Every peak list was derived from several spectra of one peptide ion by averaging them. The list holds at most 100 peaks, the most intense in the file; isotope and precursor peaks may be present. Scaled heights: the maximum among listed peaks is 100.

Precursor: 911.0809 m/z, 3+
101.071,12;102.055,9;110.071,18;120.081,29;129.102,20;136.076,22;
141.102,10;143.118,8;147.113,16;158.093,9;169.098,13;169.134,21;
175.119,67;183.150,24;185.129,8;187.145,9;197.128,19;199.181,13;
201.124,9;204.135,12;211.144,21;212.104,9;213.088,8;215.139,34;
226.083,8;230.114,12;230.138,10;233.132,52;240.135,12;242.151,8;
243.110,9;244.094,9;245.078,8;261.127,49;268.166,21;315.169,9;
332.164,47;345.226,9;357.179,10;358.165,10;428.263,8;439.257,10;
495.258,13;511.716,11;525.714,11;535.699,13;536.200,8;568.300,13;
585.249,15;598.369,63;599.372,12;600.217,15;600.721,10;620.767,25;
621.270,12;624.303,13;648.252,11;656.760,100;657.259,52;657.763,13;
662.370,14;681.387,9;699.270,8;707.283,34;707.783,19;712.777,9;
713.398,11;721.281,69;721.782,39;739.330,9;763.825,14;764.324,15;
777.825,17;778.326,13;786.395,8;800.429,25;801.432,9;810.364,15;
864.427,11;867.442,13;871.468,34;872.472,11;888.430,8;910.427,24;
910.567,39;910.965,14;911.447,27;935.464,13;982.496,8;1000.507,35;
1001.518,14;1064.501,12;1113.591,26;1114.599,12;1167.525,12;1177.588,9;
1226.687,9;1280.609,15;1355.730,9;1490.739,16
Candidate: IENQEGLNNFDEILEASDGIM(ox)VAR, carrying a potassium ion in place of a proton (+37.956 Da) at an undetermined site
Estimated probability: 90%
From protein: Pyruvate kinase I (pykF, P0AD61) | Protein positions: 221-244 | Species: Escherichia coli
Interpreted peaks: 175.119: y1, 345.226: y3, 662.370: y6, 864.427: y8, 935.464: y9, 1064.501: y10, 1177.588: y11, 357.179: b3, 158.093: y1-NH3, 428.263: y4-CH4SO, 598.369: y6-CH4SO, 713.398: y7-CH4SO, 800.429: y8-CH4SO, 871.468: y9-CH4SO, 1000.507: y10-CH4SO, 1113.591: y11-CH4SO, 1226.687: y12-CH4SO, 1355.730: y13-CH4SO, 215.139: a2, 101.071: imm. Q, 102.055: imm. E, 120.081: imm. F, 599.372: y6-CH4SO isotope, 801.432: y8-CH4SO isotope, 872.472: y9-CH4SO isotope, 1001.518: y10-CH4SO isotope, 1114.599: y11-CH4SO isotope

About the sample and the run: The specimen is from Escherichia coli. MS2 fragmentation method: HCD.